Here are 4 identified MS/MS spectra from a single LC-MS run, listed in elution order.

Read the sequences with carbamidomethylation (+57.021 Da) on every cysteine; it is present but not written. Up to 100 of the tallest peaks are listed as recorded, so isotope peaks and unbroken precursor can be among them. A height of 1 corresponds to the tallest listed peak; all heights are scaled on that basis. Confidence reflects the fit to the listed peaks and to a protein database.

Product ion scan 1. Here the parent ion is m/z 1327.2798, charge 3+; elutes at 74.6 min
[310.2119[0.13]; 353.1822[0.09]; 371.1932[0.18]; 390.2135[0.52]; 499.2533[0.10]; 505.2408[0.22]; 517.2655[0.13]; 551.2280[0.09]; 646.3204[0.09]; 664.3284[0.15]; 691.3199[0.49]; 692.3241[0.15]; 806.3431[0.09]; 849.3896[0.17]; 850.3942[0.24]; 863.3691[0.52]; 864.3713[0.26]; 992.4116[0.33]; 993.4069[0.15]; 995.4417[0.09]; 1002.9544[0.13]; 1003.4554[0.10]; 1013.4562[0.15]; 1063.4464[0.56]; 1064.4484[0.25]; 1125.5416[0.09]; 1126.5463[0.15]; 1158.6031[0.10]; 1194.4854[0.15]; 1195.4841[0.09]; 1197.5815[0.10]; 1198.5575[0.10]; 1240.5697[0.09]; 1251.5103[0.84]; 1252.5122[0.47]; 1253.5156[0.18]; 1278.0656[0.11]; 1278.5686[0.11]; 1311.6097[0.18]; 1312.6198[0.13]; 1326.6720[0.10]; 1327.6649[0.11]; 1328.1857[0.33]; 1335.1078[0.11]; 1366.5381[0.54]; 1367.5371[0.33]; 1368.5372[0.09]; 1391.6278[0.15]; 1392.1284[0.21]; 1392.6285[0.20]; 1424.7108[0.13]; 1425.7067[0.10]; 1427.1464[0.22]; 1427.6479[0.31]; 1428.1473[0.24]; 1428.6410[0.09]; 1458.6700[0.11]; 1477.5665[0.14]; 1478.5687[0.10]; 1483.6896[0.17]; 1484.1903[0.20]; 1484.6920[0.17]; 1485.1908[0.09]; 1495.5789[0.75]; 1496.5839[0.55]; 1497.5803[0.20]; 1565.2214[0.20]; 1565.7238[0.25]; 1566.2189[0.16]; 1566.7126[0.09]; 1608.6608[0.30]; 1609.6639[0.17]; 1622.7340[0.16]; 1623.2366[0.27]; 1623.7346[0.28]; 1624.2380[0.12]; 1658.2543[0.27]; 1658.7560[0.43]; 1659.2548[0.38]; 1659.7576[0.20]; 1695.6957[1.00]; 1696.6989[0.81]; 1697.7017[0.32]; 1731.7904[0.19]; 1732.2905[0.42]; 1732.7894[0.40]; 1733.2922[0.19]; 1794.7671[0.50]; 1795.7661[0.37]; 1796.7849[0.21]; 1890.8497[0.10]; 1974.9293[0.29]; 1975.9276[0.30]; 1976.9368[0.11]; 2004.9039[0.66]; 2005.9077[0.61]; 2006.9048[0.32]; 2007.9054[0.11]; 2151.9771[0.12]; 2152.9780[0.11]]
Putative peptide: LSSTQFADYLANLCDKFPIVSIEDGMAEGDWDGWK isolated at M+1
Probability: 99%
Other contenders: n/a
Modifications: only the fixed ones; Matched intensity: 92%; Bonds covered: 24 of 34; Taxon: Cupriavidus necator; Residues the ladder does not order: L1-Q5, N12-L13, C14-K16, P18-I19, G33-K35
Ion assignments:
310.2119: int. PIV
371.1932: b4-H2O
390.2135: y3
499.2533: b5-H2O
505.2408: y4
517.2655: b5
551.2280: int. CDKF
646.3204: b6-H2O
664.3284: b6
691.3199: y5
692.3241: y5 isotope
806.3431: y6
850.3942: b8
863.3691: y7
864.3713: y7 isotope
992.4116: y8
993.4069: y8 isotope
995.4417: b9-H2O
1002.9544: y18 2+
1003.4554: y18 2+ isotope
1013.4562: b9
1063.4464: y9
1064.4484: y9 isotope
1126.5463: b10
1194.4854: y10
1195.4841: y10 isotope
1197.5815: b11
1251.5103: y11
1252.5122: y11 isotope
1253.5156: y11 2nd isotope
1278.0656: y22 2+
1278.5686: y22 2+ isotope
1366.5381: y12
1367.5371: y12 isotope
1368.5372: y12 2nd isotope
1391.6278: y24 2+
1392.1284: y24 2+ isotope
1392.6285: y24 2+ 2nd isotope
1424.7108: b13
1425.7067: b13 isotope
1427.1464: y25 2+
1427.6479: y25 2+ isotope
1428.1473: y25 2+ 2nd isotope
1428.6410: y25 2+ 3rd isotope
1477.5665: y13-H2O
1478.5687: y13-H2O isotope
1483.6896: y26 2+
1484.1903: y26 2+ isotope
1484.6920: y26 2+ 2nd isotope
1485.1908: y26 2+ 3rd isotope
1495.5789: y13
1496.5839: y13 isotope
1497.5803: y13 2nd isotope
1565.2214: y27 2+
1565.7238: y27 2+ isotope
1566.2189: y27 2+ 2nd isotope
1566.7126: y27 2+ 3rd isotope
1608.6608: y14
1609.6639: y14 isotope
1622.7340: y28 2+
1623.2366: y28 2+ isotope
1623.7346: y28 2+ 2nd isotope
1624.2380: y28 2+ 3rd isotope
1658.2543: y29 2+
1658.7560: y29 2+ isotope
1659.2548: y29 2+ 2nd isotope
1659.7576: y29 2+ 3rd isotope
1695.6957: y15
1696.6989: y15 isotope
1697.7017: y15 2nd isotope
1731.7904: y30 2+
1732.2905: y30 2+ isotope
1732.7894: y30 2+ 2nd isotope
1733.2922: y30 2+ 3rd isotope
1794.7671: y16
1795.7661: y16 isotope
1974.9293: b17
1975.9276: b17 isotope
1976.9368: b17 2nd isotope
2004.9039: y18
2005.9077: y18 isotope
2006.9048: y18 2nd isotope
2007.9054: y18 3rd isotope
2151.9771: y19
2152.9780: y19 isotope

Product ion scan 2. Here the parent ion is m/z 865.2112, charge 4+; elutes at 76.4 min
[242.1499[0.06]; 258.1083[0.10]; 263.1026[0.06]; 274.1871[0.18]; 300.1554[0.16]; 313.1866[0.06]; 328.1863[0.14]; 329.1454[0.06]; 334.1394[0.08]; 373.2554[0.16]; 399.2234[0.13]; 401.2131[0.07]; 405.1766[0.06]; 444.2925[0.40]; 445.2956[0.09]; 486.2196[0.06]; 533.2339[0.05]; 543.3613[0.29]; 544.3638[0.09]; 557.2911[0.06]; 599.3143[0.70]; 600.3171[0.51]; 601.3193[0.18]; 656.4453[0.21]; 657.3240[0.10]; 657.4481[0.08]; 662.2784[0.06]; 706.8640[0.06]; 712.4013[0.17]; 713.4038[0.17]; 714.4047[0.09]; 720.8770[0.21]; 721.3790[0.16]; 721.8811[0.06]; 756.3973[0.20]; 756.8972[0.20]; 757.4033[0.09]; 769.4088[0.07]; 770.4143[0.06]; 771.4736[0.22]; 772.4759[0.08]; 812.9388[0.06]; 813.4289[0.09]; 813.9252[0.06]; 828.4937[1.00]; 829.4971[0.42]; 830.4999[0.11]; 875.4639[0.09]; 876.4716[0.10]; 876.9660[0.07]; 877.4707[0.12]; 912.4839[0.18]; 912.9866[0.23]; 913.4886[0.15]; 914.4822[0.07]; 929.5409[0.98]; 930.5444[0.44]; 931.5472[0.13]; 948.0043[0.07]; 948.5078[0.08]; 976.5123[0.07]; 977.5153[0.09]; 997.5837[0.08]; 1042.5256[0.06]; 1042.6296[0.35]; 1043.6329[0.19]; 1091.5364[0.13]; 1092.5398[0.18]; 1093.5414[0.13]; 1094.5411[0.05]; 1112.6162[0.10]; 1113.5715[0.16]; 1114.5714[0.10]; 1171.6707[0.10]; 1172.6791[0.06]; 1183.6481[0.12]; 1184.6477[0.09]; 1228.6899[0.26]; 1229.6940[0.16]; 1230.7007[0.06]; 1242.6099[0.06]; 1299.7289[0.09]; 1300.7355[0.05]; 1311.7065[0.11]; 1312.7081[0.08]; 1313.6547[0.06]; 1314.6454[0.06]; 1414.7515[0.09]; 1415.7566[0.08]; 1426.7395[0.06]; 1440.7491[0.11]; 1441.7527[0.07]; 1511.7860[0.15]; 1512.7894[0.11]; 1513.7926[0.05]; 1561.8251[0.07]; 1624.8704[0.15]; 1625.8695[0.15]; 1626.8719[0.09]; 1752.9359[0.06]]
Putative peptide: VVEAPVRVFDAQEALQAAFDAGELTGDLVAVVR isolated at M+2
Probability: 99%
Other contenders: n/a
Modifications: none; Matched intensity: 71%; Bonds covered: 25 of 32; Taxon: Cupriavidus necator; Residues the ladder does not order: V1-E3, P5-F9, V32-R33
Ion assignments:
242.1499: int. LQ
258.1083: int. QE
263.1026: int. FD
274.1871: y2
300.1554: int. VEA
313.1866: int. ALQ
328.1863: b3
329.1454: int. AQE
334.1394: int. FDA
373.2554: y3
399.2234: b4
405.1766: int. AAFD
444.2925: y4
445.2956: y4 isotope
543.3613: y5
544.3638: y5 isotope
656.4453: y6
657.4481: y6 isotope
720.8770: b13 2+
721.3790: b13 2+ isotope
721.8811: b13 2+ 2nd isotope
756.3973: b14 2+
756.8972: b14 2+ isotope
757.4033: b14 2+ 2nd isotope
771.4736: y7
772.4759: y7 isotope
812.9388: b15 2+
828.4937: y8
829.4971: y8 isotope
830.4999: y8 2nd isotope
912.4839: b17 2+
912.9866: b17 2+ isotope
913.4886: b17 2+ 2nd isotope
929.5409: y9
930.5444: y9 isotope
931.5472: y9 2nd isotope
948.0043: b18 2+
948.5078: b18 2+ isotope
997.5837: b9
1042.6296: y10
1043.6329: y10 isotope
1112.6162: b10
1171.6707: y11
1172.6791: y11 isotope
1183.6481: b11
1184.6477: b11 isotope
1228.6899: y12
1229.6940: y12 isotope
1230.7007: y12 2nd isotope
1299.7289: y13
1300.7355: y13 isotope
1311.7065: b12
1312.7081: b12 isotope
1414.7515: y14
1415.7566: y14 isotope
1440.7491: b13
1441.7527: b13 isotope
1511.7860: b14
1512.7894: b14 isotope
1513.7926: b14 2nd isotope
1561.8251: y15
1624.8704: b15
1625.8695: b15 isotope
1626.8719: b15 2nd isotope
1752.9359: b16

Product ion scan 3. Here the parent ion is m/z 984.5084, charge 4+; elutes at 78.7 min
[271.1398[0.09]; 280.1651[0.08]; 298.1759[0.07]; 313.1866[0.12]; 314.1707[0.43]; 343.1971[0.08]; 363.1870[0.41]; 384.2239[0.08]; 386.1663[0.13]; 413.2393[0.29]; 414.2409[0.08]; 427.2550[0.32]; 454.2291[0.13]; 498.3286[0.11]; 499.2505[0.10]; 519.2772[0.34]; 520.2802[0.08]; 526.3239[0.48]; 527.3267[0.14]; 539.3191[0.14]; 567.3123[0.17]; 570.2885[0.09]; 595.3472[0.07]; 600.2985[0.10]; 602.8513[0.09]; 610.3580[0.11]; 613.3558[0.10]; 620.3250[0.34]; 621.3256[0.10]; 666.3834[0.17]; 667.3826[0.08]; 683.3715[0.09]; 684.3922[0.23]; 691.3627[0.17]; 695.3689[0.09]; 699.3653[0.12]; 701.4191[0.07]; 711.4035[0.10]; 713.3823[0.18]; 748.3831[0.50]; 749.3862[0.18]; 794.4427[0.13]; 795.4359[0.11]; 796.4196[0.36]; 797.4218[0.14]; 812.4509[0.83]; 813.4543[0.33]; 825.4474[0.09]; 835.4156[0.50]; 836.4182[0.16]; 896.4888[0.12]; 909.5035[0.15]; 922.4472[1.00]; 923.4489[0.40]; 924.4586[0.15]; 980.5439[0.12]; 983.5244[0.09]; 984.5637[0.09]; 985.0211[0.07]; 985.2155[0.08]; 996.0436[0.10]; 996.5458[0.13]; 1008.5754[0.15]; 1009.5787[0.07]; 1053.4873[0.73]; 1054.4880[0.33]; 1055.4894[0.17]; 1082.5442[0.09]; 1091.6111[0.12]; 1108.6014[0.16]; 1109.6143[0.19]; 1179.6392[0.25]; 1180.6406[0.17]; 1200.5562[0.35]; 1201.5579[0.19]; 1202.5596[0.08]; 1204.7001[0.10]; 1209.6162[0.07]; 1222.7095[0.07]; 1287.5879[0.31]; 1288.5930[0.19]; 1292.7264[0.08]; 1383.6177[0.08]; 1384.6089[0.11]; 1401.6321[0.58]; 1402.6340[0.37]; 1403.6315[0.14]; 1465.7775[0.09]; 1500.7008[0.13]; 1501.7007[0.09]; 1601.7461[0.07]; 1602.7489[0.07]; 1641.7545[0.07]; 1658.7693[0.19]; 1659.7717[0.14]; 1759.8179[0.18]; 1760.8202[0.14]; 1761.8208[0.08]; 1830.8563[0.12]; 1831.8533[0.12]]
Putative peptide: IAELVSAQPVTIQAADLAQALATGTVNSFMSSGATGVDTK isolated at M+1
Probability: 99%
Other contenders: n/a
Modifications: none; Matched intensity: 80%; Bonds covered: 26 of 39; Taxon: Cupriavidus necator; Residues the ladder does not order: I1-E3, Q13-L21, G36-V37, D38-K40
Ion assignments:
271.1398: int. QAA
280.1651: int. PVT-H2O
298.1759: int. PVT
313.1866: int. IQA
314.1707: b3
343.1971: int. TIQ
363.1870: y3
384.2239: int. IQAA
386.1663: int. QAAD
413.2393: int. AELV
414.2409: int. AELV isotope
427.2550: b4
498.3286: a5
519.2772: y5
520.2802: y5 isotope
526.3239: b5
527.3267: b5 isotope
539.3191: int. PVTIQ
595.3472: b6-H2O
610.3580: int. PVTIQA
613.3558: b6
620.3250: y6
621.3256: y6 isotope
666.3834: b7-H2O
667.3826: b7-H2O isotope
684.3922: b7
691.3627: y7
748.3831: y8
749.3862: y8 isotope
794.4427: b8-H2O
812.4509: b8
813.4543: b8 isotope
835.4156: y9
836.4182: y9 isotope
909.5035: b9
922.4472: y10
923.4489: y10 isotope
924.4586: y10 2nd isotope
1008.5754: b10
1009.5787: b10 isotope
1053.4873: y11
1054.4880: y11 isotope
1055.4894: y11 2nd isotope
1091.6111: b11-H2O
1109.6143: b11
1200.5562: y12
1201.5579: y12 isotope
1202.5596: y12 2nd isotope
1204.7001: b12-H2O
1222.7095: b12
1287.5879: y13
1288.5930: y13 isotope
1383.6177: y14-H2O
1384.6089: y14-NH3
1401.6321: y14
1402.6340: y14 isotope
1403.6315: y14 2nd isotope
1500.7008: y15
1501.7007: y15 isotope
1601.7461: y16
1602.7489: y16 isotope
1641.7545: y17-NH3
1658.7693: y17
1659.7717: y17 isotope
1759.8179: y18
1760.8202: y18 isotope
1761.8208: y18 2nd isotope
1830.8563: y19
1831.8533: y19 isotope

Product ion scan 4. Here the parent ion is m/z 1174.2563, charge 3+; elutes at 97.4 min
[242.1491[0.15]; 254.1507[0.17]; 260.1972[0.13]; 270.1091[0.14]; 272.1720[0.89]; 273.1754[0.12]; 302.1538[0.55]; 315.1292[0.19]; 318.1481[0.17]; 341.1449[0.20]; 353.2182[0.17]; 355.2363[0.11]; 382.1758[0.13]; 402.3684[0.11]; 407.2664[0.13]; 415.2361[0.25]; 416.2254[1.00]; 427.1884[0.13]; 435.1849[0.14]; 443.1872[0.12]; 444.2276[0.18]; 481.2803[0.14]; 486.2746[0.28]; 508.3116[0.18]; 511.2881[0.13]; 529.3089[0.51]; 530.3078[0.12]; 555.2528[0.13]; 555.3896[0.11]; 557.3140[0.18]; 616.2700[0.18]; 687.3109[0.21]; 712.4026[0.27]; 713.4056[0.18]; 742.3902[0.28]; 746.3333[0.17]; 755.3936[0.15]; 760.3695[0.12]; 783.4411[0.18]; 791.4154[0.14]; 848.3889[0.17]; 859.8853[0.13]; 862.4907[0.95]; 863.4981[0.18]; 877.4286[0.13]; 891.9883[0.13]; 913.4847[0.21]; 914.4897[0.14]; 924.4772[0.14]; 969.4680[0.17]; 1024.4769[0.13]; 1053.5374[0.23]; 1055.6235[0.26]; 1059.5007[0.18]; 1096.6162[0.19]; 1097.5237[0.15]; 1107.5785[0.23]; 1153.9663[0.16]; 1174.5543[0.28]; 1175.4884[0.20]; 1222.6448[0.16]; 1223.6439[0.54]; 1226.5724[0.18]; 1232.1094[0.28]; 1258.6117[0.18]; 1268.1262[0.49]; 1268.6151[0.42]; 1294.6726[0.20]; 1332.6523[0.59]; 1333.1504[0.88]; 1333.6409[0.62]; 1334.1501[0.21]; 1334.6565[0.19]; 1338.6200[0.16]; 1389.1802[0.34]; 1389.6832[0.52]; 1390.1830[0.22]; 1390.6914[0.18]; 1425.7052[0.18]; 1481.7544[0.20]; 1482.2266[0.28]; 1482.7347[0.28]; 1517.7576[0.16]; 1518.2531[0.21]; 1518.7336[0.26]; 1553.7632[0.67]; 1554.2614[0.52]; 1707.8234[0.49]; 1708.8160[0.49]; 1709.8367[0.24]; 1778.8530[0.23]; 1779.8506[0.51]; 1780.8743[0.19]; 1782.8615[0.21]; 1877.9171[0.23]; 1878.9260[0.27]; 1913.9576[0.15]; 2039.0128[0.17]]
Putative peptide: AVMLAANAIMAGDAEIVVAGGQENMSAAPHVLPGSR isolated at M+2
Probability: 85%
Other contenders: n/a
Modifications: none; Matched intensity: 44%; Bonds covered: 13 of 35; Taxon: Cupriavidus necator; Residues the ladder does not order: A1-M3, N7-A8, M10-V17, G20-N24, M25-A28, P29-V31, P33-R36
Ion assignments:
302.1538: b3
315.1292: int. GQE
415.2361: b4
416.2254: y4
486.2746: b5
529.3089: y5
530.3078: y5 isotope
557.3140: b6
742.3902: b8
862.4907: y8
863.4981: y8 isotope
1222.6448: y12
1223.6439: y12 isotope
1258.6117: y26-NH3 2+
1332.6523: y27 2+
1333.1504: y27 2+ isotope
1333.6409: y27 2+ 2nd isotope
1334.1501: y27 2+ 3rd isotope
1389.1802: y28 2+
1389.6832: y28 2+ isotope
1390.1830: y28 2+ 2nd isotope
1390.6914: y28 2+ 3rd isotope
1481.7544: y30 2+
1707.8234: y17
1708.8160: y17 isotope
1778.8530: y18
1779.8506: y18 isotope
1877.9171: y19
1878.9260: y19 isotope

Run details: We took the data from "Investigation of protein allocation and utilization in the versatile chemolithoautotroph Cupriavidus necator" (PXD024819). The biological material was derived from Cupriavidus necator H16. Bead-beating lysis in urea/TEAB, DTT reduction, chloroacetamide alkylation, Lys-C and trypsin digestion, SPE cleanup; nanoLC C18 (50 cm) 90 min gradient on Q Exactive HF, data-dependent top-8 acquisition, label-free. Sample details: strain: H16 (DSM 428); genome: GCA_000009285.2; material: whole cells; setting: chemostat steady state; medium: minimal medium, ammonium limitation (fructose carbon source); dilution rate: 0.20 per hour. Protein digestion was performed with trypsin. The measurements used Q Exactive HF as the mass spectrometer and HCD for fragmentation.